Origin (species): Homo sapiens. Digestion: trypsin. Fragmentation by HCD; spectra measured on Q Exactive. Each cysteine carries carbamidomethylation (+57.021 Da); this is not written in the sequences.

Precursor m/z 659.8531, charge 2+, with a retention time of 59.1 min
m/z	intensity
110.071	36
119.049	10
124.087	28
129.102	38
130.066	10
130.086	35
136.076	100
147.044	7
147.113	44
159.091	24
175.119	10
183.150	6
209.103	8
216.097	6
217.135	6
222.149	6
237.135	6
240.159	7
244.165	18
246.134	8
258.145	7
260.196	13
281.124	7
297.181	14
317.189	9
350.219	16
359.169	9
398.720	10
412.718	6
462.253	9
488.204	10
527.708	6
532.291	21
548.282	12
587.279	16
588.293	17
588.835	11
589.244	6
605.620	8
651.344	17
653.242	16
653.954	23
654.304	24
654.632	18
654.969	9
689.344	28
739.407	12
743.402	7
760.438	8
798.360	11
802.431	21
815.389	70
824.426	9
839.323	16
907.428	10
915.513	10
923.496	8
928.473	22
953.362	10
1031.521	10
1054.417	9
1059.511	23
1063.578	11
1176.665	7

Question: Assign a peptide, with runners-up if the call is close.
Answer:
* RSDEVIDLMIK, confident

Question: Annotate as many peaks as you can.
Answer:
m/z 147.113: y1+
m/z 260.196: y2+
m/z 359.169: b3+
m/z 587.279: b5+
m/z 815.389: b7+
m/z 928.473: b8+
m/z 1059.511: b9+
m/z 129.102: y1-H2O+
m/z 130.086: y1-NH3+
m/z 798.360: b7-NH3+
m/z 1031.521: a9+
m/z 651.344: prec-NH3++

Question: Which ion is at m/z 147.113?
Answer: Peak m/z 147.113 -> y1+: the last residue (K), charge 1+.

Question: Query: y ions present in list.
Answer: y1 and y2.

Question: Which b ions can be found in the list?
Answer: b3, b5, b7, b8 and b9.